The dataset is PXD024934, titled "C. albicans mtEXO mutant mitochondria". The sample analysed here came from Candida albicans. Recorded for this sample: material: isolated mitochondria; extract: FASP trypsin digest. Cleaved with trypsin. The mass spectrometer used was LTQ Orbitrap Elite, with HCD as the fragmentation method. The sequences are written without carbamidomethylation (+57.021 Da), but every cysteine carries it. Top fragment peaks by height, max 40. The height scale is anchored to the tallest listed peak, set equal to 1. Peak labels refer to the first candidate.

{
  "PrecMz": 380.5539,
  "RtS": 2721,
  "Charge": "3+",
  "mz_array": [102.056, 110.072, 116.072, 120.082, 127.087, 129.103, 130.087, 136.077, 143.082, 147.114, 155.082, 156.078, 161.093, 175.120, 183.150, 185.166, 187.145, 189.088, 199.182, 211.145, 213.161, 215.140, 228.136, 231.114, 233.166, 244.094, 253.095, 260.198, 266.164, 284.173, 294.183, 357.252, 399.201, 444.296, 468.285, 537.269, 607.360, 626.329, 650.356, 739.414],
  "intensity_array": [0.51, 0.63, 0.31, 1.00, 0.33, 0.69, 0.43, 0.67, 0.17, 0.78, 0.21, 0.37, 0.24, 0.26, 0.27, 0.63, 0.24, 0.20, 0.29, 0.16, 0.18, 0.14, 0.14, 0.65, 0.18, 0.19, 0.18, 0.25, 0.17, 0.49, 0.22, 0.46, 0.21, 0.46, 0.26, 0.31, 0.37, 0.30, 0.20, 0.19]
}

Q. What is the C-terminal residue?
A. K, that is, lysine.

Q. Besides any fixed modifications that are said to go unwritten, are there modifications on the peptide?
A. No, none.

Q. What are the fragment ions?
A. 147.114: y1 +K, 284.173: y2 +H, 399.201: y3 +D, 626.329: y5 +NI, 739.414: y6 +L, 213.161: b2 +VL, 129.103: y1-H2O, 130.087: y1-NH3, 266.164: y2-H2O, 185.166: a2, 110.072: imm(H)

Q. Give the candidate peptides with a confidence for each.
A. {"VLSTLNIDHK": "99%"}

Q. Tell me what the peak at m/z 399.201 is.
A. The ion y3 gives the peak at m/z 399.201; it corresponds to the last 3 residues (DHK), charge 1+.